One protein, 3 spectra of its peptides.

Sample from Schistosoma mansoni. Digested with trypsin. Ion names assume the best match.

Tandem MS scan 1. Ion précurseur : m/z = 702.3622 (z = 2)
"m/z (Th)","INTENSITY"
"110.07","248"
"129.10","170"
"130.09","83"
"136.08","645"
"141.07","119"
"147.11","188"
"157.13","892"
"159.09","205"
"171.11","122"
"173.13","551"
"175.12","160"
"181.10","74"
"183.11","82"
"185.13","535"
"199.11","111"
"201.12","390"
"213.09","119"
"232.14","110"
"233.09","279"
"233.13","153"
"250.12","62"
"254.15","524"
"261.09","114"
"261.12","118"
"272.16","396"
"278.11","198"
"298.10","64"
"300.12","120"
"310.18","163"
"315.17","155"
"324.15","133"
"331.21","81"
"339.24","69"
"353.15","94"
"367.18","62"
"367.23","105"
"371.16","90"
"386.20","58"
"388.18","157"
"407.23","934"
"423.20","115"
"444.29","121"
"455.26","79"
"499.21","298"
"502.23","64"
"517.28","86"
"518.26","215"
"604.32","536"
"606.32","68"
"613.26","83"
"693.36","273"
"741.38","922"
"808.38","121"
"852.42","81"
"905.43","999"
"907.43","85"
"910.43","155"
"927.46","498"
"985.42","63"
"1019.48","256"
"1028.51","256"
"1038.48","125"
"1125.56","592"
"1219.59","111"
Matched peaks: 129.10 [y1-18]; 130.09 [y1-17]; 136.08 [Y immonium]; 147.11 [y1]; 157.13 [a2]; 173.13 [internal IS-28]; 183.11 [internal IS-18]; 185.13 [b2]; 201.12 [internal IS]; 213.09 [internal PD]; 233.13 [internal PY-28]; 254.15 [b3-18]; 261.12 [internal PY]; 272.16 [b3]; 300.12 [internal PDS]; 310.18 [y2]; 315.17 [internal SLN]; 367.23 [b4-18]; 371.16 [internal PDSA]; 407.23 [y3]; 499.21 [internal PDSAQ]; 517.28 [y4-18]; 518.26 [y4-17]; 606.32 [y5]; 693.36 [y6]; 808.38 [y7]; 905.43 [y8]; 1019.48 [y9]; 1219.59 [y11]
Best hit: AISLNPDSAQPYK - very strong
Likely co-fragmented peptide: YNPTWHC[Carbamidomethyl]IVGR (2+, m/z 701.84): 175.12 [y1]; 232.14 [y2]; 278.11 [b2]; 331.21 [y3]; 444.29 [y4]; 604.32 [y5]; 741.38 [y6]; 927.46 [y7]; 1028.51 [y8]; 1125.56 [y9]

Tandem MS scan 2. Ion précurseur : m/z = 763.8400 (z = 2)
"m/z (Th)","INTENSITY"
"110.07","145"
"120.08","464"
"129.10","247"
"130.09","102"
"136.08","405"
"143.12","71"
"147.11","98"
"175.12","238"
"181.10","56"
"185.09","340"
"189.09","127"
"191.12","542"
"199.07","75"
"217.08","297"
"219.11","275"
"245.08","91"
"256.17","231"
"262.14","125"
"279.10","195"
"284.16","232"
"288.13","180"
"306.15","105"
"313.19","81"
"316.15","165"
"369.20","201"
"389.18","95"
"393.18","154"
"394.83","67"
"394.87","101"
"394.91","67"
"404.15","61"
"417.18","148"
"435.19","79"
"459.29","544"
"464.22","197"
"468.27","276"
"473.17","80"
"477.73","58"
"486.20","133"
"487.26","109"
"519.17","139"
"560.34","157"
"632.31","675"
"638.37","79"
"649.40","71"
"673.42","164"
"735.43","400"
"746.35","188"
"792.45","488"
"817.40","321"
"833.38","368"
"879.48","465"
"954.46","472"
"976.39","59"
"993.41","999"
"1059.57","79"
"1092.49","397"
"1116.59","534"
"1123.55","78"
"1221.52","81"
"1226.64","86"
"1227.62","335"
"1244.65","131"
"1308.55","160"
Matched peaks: 120.08 [F immonium]; 129.10 [y1-18]; 130.09 [y1-17]; 147.11 [y1]; 191.12 [a2]; 219.11 [b2]; 262.14 [y2]; 288.13 [b3-18]; 306.15 [b3]; 316.15 [internal SEV]; 393.18 [y3]; 417.18 [b4-18]; 435.19 [b4]; 464.22 [y4]; 486.20 [internal PAAMD]; 632.31 [y6]; 746.35 [y7]; 833.38 [y8]; 976.39 [y9-17]; 993.41 [y9]; 1092.49 [y10]; 1221.52 [y11]; 1308.55 [y12]
Best hit: AFSEVC[Carbamidomethyl]SNPAAMDK - strong

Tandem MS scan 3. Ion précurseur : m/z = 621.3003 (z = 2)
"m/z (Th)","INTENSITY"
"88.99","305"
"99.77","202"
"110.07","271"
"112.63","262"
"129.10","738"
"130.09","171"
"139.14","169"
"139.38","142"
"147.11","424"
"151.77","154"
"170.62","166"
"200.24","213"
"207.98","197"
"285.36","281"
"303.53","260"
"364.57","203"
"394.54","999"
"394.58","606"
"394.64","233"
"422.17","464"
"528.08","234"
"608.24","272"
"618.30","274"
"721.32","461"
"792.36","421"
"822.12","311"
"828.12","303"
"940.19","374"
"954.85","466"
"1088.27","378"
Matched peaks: 110.07 [H immonium]; 129.10 [y1-18]; 130.09 [y1-17]; 147.11 [y1]; 422.17 [y3]; 608.24 [y5]; 721.32 [y6]; 792.36 [y7]
Best hit: KPSHAIADC[Carbamidomethyl]DK - very strong

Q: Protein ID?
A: Putative heat shock protein 70 (Hsp70)-interacting protein (G4VJJ1).

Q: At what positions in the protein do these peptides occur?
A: KPSHAIADCDK (150-160), AISLNPDSAQPYK (161-173), AFSEVCSNPAAMDK (296-309).

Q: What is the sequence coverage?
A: The peptides cover 38 of the 356 residues, i.e. 11%.